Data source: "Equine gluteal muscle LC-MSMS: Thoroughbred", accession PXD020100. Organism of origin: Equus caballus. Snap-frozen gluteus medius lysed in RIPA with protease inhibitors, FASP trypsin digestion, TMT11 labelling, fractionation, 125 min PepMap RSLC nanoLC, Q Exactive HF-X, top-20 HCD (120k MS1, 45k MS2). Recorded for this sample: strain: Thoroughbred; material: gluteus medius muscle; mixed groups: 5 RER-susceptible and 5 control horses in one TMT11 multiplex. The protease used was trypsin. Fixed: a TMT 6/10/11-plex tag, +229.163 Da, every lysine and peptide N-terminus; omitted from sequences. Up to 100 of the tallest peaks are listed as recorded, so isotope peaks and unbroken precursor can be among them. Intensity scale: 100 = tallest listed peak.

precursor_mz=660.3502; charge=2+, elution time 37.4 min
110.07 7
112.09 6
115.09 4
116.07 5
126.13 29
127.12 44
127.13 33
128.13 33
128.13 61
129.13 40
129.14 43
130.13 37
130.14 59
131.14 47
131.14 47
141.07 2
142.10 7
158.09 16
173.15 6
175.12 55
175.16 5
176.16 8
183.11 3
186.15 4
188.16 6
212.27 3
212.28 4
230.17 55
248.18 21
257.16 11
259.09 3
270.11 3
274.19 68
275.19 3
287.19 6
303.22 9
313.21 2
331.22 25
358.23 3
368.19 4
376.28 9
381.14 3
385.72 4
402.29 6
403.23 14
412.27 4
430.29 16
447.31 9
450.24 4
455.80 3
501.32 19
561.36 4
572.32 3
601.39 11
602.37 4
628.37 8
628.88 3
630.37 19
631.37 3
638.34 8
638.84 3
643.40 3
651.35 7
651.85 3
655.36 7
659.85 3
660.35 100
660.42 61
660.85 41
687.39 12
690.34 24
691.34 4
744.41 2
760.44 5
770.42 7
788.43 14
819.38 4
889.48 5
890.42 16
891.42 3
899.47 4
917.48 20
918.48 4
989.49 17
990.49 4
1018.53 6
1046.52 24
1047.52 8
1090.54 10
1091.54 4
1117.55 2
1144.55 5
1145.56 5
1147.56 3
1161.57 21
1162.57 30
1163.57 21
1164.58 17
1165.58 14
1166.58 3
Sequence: TVAEGTEEVR (almost certain)
Modified residues: only the fixed ones | Molecular formula: C52[13C]4H95N14[15N]O21 | Theoretical neutral mass: 1318.6931 Da | Intensity explained: 75% | Cleavages seen: 9 of 9 | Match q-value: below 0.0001 | Source protein: Muscle-restricted coiled-coil protein (CAVIN4, F7A8K8) | Precursor neutral mass: 1318.686 Da | Order taken from the database: none
Fragment annotation: 112.09 Imm-R-NH3, 126.13 reporter ion, 127.12 reporter ion, 127.13 reporter ion, 128.13 reporter ion, 128.13 reporter ion, 129.13 reporter ion, 129.14 reporter ion, 130.13 reporter ion, 130.14 reporter ion, 131.14 reporter ion, 131.14 reporter ion, 158.09 y1-NH3, 175.12 y1, 230.17 whole tag, 257.16 y2-NH3, 259.09 EE internal, 274.19 y2, 275.19 y2 iso1, 303.22 a1, 331.22 b1, 402.29 a2, 403.23 y3, 412.27 b2-H2O, 430.29 b2, 501.32 b3, 602.37 a4, 630.37 b4, 631.37 b4 iso1, 651.35 parent-H2O²⁺, 651.85 parent-H2O²⁺ iso1, 660.35 parent²⁺, 660.85 parent²⁺ iso1, 687.39 b5, 690.34 y6, 691.34 y6 iso1, 760.44 a6, 770.42 b6-H2O, 788.43 b6, 819.38 y7, 889.48 a7, 890.42 y8, 891.42 y8 iso1, 899.47 b7-H2O, 917.48 b7, 918.48 b7 iso1, 989.49 y9, 990.49 y9 iso1, 1018.53 a8, 1046.52 b8, 1047.52 b8 iso1